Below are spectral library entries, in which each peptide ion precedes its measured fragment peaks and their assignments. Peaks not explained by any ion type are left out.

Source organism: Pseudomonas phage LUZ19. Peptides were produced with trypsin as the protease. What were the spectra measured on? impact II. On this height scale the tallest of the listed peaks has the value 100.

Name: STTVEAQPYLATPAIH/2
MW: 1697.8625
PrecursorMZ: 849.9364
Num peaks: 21
156.075 12 y1
272.120 50 b3-H2O
290.130 13 b3
297.153 9 internal AQP
330.163 15 internal TVE
371.189 30 b4-H2O
374.205 20 internal PYL
389.198 12 b4
401.203 11 internal TVEA
437.249 100 y4
445.240 11 internal PYLA
500.236 21 b5-H2O
518.245 14 b5
538.298 22 y5
546.290 22 internal PYLAT
609.333 17 y6
696.364 9 y13-H2O++
699.317 11 b7-H2O
722.418 12 y7
964.531 13 y9-H2O
982.536 83 y9
Confidence in the match: very strong, 99%

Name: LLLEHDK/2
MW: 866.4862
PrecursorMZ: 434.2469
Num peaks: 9
227.172 22 b2
245.110 12 y2-NH3
262.136 80 y2
377.707 14 y6++
399.195 87 y3
510.227 27 y4-H2O
528.240 43 y4
641.324 100 y5
754.407 75 y6
Confidence in the match: very strong, 98%

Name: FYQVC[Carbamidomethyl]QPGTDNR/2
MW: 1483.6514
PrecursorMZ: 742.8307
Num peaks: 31
228.132 4 internal QV
283.141 43 a2
289.158 24 y2
311.135 21 b2
391.193 3 internal YQV
404.188 6 y3
411.199 3 a3
421.184 1 b3-H2O
439.195 57 b3
465.688 2 y8-NH3++
474.202 2 y8++
505.229 3 y4
510.268 3 a4
516.226 1 internal QVC[Carbamidomethyl]Q
538.264 9 b4
562.258 8 y5
578.760 12 y10-H2O++
587.767 2 y10++
641.296 1 y6-H2O
642.281 6 y6-NH3
659.307 100 y6
698.296 4 b5
769.353 3 y7-H2O
770.341 8 y7-NH3
787.368 22 y7
930.369 5 y8-NH3
947.399 65 y8
1029.441 2 y9-NH3
1046.467 41 y9
1157.494 6 y10-NH3
1174.527 19 y10
Confidence in the match: very strong, 99%